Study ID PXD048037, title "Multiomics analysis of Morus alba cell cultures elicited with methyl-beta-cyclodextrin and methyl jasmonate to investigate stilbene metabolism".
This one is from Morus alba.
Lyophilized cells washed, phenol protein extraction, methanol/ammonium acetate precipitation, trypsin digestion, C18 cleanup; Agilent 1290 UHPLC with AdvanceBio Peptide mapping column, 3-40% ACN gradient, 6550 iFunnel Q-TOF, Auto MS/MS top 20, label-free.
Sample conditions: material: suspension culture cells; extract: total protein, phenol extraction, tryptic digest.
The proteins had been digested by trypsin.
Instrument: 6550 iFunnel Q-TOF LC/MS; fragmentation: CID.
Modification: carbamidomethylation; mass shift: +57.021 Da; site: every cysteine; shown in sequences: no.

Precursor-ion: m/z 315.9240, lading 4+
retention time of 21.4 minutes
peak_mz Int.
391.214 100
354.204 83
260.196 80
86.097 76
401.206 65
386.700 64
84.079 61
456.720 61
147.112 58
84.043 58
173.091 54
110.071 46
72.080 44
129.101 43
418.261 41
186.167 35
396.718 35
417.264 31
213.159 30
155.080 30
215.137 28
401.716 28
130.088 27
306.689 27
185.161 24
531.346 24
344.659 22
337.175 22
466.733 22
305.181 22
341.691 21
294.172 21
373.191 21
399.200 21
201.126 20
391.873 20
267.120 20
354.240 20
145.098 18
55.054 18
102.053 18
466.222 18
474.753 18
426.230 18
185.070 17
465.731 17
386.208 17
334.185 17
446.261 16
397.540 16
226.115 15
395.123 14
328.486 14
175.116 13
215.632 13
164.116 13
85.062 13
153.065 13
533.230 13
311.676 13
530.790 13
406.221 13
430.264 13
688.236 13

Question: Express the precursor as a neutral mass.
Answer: First m/z − 1.00728, then × 4: 1259.667 Da.

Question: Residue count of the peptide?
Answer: Residue count: 11.

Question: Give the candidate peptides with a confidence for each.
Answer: AELHQVHADIK
Estimated confidence: firm, 99%

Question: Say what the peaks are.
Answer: y_9³⁺ 354.204, y_2 260.196, immonium L/I 86.097, immonium K-NH3 84.079, y_1 147.112, immonium E-H2O 84.043, a_2 173.091, immonium H 110.071, immonium V 72.080, y_1-H2O 129.101, y_7-H2O²⁺ 396.718, y_1-NH3 130.088, y_6²⁺ 341.691, b_7-H2O²⁺ 399.200, immonium E 102.053, y_4 446.261, b_4²⁺ 226.115, y_9²⁺ 530.790

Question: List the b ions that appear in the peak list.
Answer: b4.

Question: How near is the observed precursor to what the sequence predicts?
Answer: The theoretical m/z is 315.9228, which gives an error of +3.7 ppm.